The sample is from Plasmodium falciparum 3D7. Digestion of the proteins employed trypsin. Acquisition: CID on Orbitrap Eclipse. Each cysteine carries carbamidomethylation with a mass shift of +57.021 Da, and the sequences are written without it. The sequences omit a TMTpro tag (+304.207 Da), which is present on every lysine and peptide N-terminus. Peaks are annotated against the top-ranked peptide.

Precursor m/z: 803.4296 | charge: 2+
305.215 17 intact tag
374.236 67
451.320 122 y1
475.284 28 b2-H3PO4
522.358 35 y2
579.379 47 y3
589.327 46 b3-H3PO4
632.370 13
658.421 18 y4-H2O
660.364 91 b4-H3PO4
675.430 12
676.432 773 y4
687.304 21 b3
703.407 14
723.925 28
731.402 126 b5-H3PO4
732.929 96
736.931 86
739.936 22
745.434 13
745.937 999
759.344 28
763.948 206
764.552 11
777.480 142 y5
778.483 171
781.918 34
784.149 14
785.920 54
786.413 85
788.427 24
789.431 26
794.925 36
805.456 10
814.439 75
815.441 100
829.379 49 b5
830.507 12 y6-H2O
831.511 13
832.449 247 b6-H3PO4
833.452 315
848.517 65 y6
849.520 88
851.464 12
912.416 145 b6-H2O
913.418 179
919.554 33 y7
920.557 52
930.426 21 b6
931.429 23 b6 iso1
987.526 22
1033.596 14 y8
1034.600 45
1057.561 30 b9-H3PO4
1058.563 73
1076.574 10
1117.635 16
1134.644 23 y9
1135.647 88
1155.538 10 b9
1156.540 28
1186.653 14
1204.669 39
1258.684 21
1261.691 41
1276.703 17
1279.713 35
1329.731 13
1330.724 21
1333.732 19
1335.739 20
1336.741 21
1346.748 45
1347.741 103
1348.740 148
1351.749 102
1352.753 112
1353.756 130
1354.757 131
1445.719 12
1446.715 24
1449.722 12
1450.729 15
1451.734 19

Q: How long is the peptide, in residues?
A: It has 10 residues.

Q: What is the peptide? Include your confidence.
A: S(ph)TNAATPGAK, confident